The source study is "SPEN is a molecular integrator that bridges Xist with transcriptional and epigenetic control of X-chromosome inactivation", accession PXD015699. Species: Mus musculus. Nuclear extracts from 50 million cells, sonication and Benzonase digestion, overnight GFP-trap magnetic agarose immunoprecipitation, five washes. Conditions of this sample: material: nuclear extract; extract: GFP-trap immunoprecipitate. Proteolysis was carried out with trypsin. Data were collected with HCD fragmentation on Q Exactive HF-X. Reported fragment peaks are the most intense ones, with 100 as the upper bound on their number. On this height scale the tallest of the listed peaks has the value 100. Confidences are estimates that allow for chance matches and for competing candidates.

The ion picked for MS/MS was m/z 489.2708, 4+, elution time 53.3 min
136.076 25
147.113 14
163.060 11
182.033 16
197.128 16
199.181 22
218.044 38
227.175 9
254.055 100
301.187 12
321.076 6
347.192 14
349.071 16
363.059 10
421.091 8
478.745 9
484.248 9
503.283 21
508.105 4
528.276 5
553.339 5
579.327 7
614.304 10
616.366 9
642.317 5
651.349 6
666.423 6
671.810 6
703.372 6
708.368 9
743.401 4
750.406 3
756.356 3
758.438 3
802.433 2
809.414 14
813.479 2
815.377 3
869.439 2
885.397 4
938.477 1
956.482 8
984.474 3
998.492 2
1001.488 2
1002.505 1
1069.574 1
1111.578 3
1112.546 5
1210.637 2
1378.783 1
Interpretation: LINELNEREVQLGVAEK [very likely, 90%]
Theoretical neutral mass: 1953.0531 Da
Precursor mass error: +0.5 ppm
Backbone bonds with an ion: 7 of 16
Order not shown by the fragments: N3-E9, G13-V14, A15-E16
Fragment annotation:
mz,ion
147.113,y1
347.192,y3
503.283,y5
616.366,y6
227.175,b2
1111.578,b9
1210.637,b10
199.181,a2
Another precursor seems to contribute: QLGDVFTEEKFR, 3+, precursor 490.25. Ions: y4 579.327, y5 708.368, y6 809.414, y7 956.482